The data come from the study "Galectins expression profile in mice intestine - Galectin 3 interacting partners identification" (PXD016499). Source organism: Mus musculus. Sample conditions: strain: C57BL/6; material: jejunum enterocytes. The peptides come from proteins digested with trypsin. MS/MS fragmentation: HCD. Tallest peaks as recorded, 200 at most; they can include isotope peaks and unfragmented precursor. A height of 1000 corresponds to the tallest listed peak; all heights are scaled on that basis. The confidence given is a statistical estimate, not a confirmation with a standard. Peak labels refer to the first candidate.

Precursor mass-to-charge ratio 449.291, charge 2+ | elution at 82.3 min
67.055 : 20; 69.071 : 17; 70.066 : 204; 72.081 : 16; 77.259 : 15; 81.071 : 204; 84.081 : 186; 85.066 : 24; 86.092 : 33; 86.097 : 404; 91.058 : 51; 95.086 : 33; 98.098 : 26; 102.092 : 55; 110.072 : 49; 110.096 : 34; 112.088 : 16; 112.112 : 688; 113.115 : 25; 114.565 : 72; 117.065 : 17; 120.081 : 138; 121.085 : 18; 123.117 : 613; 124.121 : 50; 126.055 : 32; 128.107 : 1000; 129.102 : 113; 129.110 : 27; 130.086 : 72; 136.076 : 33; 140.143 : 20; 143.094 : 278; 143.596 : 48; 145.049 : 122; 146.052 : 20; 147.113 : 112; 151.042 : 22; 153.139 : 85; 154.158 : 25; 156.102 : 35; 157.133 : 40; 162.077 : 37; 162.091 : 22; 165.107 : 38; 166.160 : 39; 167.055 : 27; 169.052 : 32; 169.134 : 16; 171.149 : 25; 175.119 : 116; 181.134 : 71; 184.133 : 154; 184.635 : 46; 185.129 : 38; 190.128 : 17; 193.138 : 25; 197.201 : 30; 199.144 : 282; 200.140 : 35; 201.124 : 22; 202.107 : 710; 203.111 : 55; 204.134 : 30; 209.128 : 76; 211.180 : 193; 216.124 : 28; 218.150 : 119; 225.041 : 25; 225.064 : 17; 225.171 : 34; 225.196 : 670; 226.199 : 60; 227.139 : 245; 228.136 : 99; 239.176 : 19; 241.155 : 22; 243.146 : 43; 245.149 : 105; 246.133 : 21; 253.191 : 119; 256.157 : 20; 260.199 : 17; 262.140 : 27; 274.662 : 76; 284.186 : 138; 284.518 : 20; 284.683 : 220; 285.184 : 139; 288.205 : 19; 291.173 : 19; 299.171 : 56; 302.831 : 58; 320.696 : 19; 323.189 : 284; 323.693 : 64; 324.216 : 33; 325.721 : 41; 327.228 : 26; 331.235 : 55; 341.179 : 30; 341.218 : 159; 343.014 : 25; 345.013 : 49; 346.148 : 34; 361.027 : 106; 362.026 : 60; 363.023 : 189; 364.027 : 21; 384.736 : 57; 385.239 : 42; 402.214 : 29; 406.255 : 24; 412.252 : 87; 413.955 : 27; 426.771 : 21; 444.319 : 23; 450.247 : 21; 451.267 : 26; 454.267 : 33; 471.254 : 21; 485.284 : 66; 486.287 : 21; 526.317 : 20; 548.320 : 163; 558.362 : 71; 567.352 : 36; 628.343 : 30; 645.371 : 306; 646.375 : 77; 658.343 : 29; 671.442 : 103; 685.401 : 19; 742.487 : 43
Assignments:
| m/z | ion |
|---|---|
| 147.113 | y1+ |
| 218.150 | y2+ |
| 331.235 | y3+ |
| 444.319 | y4+ |
| 558.362 | y5+ |
| 671.442 | y6+ |
| 742.487 | y7+ |
| 156.102 | b1+ |
| 227.139 | b2+ |
| 454.267 | b4+ |
| 567.352 | b5+ |
| 129.102 | y1-H2O+ |
| 130.086 | y1-NH3+ |
| 200.140 | y2-H2O+ |
| 201.124 | y2-NH3+ |
| 209.128 | b2-H2O+ |
| 128.107 | a1+ |
| 199.144 | a2+ |
| 299.171 | internal AIN |
| 341.218 | internal INL |
| 84.081 | imm(K-NH3) |
| 86.097 | imm(L/I) |
| 129.110 | a1+ M+1 |
Candidate: [Acetyl]-LAINLLAK, 75%
Precursor neutral mass: 896.567 Da